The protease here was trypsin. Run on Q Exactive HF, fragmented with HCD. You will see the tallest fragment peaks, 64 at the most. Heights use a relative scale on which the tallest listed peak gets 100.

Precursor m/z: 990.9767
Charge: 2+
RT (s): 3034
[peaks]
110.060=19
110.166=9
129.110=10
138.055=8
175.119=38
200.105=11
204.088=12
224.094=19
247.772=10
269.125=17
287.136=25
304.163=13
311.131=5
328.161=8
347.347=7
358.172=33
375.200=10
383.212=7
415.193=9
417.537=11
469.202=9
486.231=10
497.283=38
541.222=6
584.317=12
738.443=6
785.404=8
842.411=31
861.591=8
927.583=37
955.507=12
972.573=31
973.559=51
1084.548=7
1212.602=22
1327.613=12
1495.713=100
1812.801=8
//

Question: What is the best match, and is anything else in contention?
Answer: ASQAQPADQELGSNSPPQR 99%

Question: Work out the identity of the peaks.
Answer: {"175.12": "y1", "200.11": "internal-QA", "269.13": "b3-H2O", "287.14": "b3", "328.16": "internal-QAQ", "358.17": "b4", "415.19": "internal-SQAQ", "469.20": "b5-NH3", "486.23": "b5", "497.28": "y4", "541.22": "internal-PADQE", "584.32": "y5", "842.41": "y8", "955.51": "y9", "1084.55": "y10", "1212.60": "y11", "1327.61": "y12", "1495.71": "y14"}

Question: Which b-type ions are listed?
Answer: b3, b4 and b5.

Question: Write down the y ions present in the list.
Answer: y1, y4, y5, y8, y9, y10, y11, y12 and y14.

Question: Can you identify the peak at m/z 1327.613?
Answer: m/z 1327.613 corresponds to y12, i.e. the last 12 residues (DQELGSNSPPQR), charge 1+.

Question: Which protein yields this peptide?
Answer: Isoform 3 of Inactive dipeptidyl peptidase 10 (DPP10, Q8N608-3), residues 16 to 34.